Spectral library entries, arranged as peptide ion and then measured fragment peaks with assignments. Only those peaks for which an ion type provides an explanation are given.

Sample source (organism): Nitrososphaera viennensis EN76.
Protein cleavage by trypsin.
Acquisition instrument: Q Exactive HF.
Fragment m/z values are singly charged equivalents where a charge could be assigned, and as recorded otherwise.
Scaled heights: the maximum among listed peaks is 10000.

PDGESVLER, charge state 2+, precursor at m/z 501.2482
70.066: 10000 (Imm-P)
72.081: 565 (Imm-V)
86.097: 2822 (Imm-L/I)
175.119: 1437 (y1)
185.092: 1799 (a2)
213.087: 1808 (b2)
270.109: 595 (b3)
371.159: 305 (a4)
399.150: 390 (b4)
417.245: 654 (y3)
516.313: 600 (y4)
603.347: 2374 (y5)
732.389: 577 (y6)
789.410: 4731 (y7)
886.426: 363 (y8-H2O)
904.436: 6206 (y8)
1001.495: 2703 (parent)
P(correct): 99%